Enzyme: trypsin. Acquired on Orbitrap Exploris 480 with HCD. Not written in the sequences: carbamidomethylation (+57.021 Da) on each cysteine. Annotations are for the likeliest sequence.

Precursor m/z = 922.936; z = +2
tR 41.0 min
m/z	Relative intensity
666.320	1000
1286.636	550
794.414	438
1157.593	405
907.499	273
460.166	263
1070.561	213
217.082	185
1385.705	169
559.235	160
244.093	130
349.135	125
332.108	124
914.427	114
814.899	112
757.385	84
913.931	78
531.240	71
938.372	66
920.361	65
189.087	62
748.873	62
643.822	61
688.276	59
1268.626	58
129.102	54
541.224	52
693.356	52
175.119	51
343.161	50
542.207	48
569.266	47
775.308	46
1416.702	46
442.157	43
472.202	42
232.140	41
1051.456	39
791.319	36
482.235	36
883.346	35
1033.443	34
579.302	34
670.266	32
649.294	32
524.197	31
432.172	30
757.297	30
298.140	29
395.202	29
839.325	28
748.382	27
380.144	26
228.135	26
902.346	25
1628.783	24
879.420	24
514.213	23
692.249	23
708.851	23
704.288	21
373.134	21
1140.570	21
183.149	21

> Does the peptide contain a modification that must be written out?
Negative.

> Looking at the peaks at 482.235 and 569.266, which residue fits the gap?
Gap: 87.031 | Match: serine (S) | Residue mass: 87.032

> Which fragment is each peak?
* 175.119 = y1 +R
* 232.140 = y2 +G
* 395.202 = y3 +Y
* 482.235 = y4 +S
* 569.266 = y5 +S
* 666.320 = y6 +P
* 794.414 = y7 +K
* 907.499 = y8 +I
* 1070.561 = y9 +Y
* 1157.593 = y10 +S
* 579.302 = y10^2
* 1286.636 = y11 +E
* 643.822 = y11^2
* 1385.705 = y12 +V
* 693.356 = y12^2
* 757.385 = y13^2 +Q
* 1628.783 = y14 +D
* 814.899 = y14^2
* 879.420 = y15^2 +E
* 217.082 = b2 +SE
* 332.108 = b3 +D
* 460.166 = b4 +Q
* 559.235 = b5 +V
* 688.276 = b6 +E
* 775.308 = b7 +S
* 938.372 = b8 +Y
* 1051.456 = b9 +I
* 649.294 = y6-17
* 1140.570 = y10-17
* 1268.626 = y11-18
* 748.382 = y13-18^2
* 748.873 = y13-17^2
* 442.157 = b4-18
* 541.224 = b5-18
* 542.207 = b5-17
* 670.266 = b6-18
* 757.297 = b7-18
* 920.361 = b8-18
* 1033.443 = b9-18
* 189.087 = a2
* 432.172 = a4
* 531.240 = a5
* 913.931 = p-18^2
* 914.427 = p-17^2
* 228.135 = int(QV)
* 244.093 = int(DQ)
* 343.161 = int(DQV)
* 373.134 = int(EDQ)
* 380.144 = int(ESY)
* 472.202 = int(EDQV)

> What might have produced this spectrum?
{"SEDQVESYIKPSSYGR": "confident, 99%"}

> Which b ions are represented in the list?
b2, b3, b4, b5, b6, b7, b8 and b9.